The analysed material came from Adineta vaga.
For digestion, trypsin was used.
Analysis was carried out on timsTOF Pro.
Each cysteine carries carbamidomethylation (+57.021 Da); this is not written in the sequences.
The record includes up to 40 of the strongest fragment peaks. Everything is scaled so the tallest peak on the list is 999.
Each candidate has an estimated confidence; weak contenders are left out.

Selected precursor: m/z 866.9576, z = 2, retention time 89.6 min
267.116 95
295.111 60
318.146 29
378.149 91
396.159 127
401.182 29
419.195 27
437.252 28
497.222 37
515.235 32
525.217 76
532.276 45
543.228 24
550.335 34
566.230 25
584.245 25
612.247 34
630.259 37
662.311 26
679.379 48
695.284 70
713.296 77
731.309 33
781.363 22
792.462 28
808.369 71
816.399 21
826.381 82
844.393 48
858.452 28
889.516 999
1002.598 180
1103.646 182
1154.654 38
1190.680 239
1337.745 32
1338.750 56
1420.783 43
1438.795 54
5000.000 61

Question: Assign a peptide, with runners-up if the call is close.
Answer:
- MYTFSTLPIELVYR (confidence 0.99)

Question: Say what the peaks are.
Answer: 267.116 is a2; 295.111 is b2; 378.149 is b3-H2O; 396.159 is b3; 437.252 is y3; 515.235 is a4; 525.217 is b4-H2O; 543.228 is b4; 550.335 is y4; 612.247 is b5-H2O; 630.259 is b5; 679.379 is y5; 713.296 is b6-H2O; 731.309 is b6; 792.462 is y6; 816.399 is a7; 826.381 is b7-H2O; 844.393 is b7; 889.516 is y7; 1002.598 is y8; 1103.646 is y9; 1190.680 is y10; 1337.745 is y11; 1420.783 is y12-H2O; 1438.795 is y12

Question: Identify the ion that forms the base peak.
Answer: Ion y7 is the peak at m/z 889.516: the last 7 residues (PIELVYR), charge 1+.